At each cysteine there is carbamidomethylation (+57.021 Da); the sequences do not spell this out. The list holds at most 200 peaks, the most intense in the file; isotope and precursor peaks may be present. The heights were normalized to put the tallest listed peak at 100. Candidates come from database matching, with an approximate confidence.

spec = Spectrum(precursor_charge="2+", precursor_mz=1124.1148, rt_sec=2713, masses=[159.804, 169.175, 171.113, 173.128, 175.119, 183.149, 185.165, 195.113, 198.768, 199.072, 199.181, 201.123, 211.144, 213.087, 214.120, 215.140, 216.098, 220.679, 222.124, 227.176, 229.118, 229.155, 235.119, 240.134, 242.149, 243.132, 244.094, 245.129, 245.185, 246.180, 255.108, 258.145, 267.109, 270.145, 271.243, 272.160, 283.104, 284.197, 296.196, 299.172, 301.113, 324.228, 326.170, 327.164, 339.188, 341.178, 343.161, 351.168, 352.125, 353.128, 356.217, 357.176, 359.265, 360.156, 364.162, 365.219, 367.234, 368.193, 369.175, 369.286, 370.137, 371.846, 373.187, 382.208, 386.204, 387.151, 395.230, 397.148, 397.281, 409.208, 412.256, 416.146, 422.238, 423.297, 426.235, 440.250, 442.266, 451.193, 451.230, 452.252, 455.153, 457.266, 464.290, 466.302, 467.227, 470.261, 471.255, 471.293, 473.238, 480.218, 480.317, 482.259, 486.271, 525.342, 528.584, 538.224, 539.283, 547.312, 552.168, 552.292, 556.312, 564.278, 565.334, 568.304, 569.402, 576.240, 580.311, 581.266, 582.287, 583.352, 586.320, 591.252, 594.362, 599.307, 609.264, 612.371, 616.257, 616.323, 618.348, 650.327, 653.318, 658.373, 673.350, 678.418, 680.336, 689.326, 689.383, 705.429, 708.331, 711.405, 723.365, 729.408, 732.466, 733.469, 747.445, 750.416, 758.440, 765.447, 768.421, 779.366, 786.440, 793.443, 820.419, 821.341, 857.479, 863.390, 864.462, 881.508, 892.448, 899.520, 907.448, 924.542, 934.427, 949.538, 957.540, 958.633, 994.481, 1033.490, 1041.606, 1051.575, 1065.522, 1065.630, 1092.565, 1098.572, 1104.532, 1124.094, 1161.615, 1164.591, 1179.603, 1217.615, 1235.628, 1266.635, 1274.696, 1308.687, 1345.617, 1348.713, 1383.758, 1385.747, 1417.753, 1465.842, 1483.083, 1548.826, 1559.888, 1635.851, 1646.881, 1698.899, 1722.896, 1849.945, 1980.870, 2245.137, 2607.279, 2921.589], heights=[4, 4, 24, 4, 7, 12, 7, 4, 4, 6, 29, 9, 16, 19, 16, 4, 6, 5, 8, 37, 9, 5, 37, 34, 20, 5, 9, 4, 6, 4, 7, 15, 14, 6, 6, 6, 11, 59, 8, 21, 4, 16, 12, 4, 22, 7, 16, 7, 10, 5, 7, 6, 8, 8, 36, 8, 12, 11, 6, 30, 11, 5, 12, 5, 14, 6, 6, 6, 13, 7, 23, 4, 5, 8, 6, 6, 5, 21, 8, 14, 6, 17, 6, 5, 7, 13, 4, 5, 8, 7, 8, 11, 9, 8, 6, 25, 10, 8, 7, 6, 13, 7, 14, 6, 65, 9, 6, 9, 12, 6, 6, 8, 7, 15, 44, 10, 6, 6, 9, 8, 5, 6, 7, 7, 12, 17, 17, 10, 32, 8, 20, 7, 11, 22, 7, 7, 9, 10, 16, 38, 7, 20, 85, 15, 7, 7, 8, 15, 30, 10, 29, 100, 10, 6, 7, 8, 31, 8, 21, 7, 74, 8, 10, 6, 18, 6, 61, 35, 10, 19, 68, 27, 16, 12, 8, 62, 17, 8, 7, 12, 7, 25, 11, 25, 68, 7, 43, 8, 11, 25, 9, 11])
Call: LLGLQSSSLLAVASSPHEPDIL (confident)
Modified residues: none | Formula: C100H167N25O33 | Monoisotopic mass: 2246.2158 Da | Mass error: -0.3 ppm | Backbone bonds with an ion: 17 of 21 | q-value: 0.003 | Observed mass: 2246.215 Da | Peptide ends: one end was not made by the enzyme | Order not shown by the fragments: H17-E18, P19-D20
Assignments: 820.419 y7, 1065.522 y10, 1235.628 y12, 1348.713 y13, 284.197 b3, 1722.896 y17, 227.176 b2, 364.162 PHE internal, 1164.591 y11, 240.134 VAS-H2O internal, 994.481 y9, 369.286 a4, 199.181 a2, 907.448 y8, 1635.851 y16, 1548.826 y15, 412.256 LGLQ internal, 299.172 GLQ internal, 451.193 SPHE internal, 242.149 AVA internal, 723.365 y6, 1217.615 y12-H2O, 457.266 y4, 689.326 PHEPDI internal, 343.161 ASSP internal, 768.421 b8-H2O, 881.508 b9-H2O, 258.145 VAS internal, 386.204 GLQS internal, 397.281 b4, 326.170 PDI internal, 899.520 b9, 612.371 b6, 758.440 a8, 576.240 PHEPD internal, 1065.630 b11-H2O, 525.342 b5, 786.440 b8, 594.362 b6-H2O, 568.304 y5-H2O, 245.185 y2

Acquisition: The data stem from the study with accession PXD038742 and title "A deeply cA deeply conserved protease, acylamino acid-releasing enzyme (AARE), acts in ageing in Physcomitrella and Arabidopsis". Protonema extracts; anti-GFP (GFP-Trap) immunoprecipitation of Citrine-tagged AARE; SDS-PAGE band excision or on-bead trypsin digestion, C18 StageTips; nanoLC-MS/MS on Orbitrap Q Exactive Plus; Mascot and MaxQuant label-free quantification. Conditions of this sample: organism: Physcomitrella patens. The proteins were cleaved with trypsin.